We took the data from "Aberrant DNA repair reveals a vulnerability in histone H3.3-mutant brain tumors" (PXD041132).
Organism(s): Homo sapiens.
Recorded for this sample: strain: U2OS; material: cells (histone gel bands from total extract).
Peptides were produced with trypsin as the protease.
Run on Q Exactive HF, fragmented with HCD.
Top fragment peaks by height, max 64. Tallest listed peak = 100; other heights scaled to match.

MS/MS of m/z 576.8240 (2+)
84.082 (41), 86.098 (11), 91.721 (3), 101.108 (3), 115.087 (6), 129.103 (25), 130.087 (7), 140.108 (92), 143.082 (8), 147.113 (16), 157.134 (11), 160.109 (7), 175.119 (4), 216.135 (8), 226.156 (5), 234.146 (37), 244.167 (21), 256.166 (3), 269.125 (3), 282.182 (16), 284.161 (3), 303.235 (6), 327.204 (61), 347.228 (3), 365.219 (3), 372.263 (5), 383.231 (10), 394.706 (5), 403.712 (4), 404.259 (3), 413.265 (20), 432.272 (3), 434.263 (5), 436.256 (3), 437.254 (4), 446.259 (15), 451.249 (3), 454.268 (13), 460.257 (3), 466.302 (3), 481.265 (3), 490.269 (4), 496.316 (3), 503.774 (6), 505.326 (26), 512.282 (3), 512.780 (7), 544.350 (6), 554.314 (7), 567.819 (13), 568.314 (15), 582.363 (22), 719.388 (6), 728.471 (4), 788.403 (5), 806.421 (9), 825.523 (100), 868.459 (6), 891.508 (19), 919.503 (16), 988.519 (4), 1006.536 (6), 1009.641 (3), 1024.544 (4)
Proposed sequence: RFKGTESISK
Match confidence: high
Molecular formula: C50H85N15O16; Calculated monoisotopic mass: 1151.6299 Da; Precursor mass error: +3.1 ppm; Explained intensity: 34%; Cleavages seen: 5 of 9; Source protein: Peptidyl-prolyl cis-trans isomerase FKBP3 (FKBP3, Q00688); Protein's organism: Homo sapiens; Neutral mass: 1151.633 Da; Order not fixed by the main ion series: R1-K3, G4-E6
Assigned peaks: 147.113 [y1], 234.146 [y2], 347.228 [y3], 434.263 [y4], 432.272 [b3], 719.388 [b6], 806.421 [b7], 403.712 [b7^2], 919.503 [b8], 460.257 [b8^2], 1006.536 [b9], 503.774 [b9^2], 129.103 [y1-H2O], 130.087 [y1-NH3], 216.135 [y2-H2O], 788.403 [b7-H2O], 394.706 [b7-H2O^2], 451.249 [b8-H2O^2], 988.519 [b9-H2O], 891.508 [a8], 567.819 [prec-H2O^2], 568.314 [prec-NH3^2], 84.082 [Imm-K-NH3], 86.098 [Imm-L/I], 101.108 [Imm-K]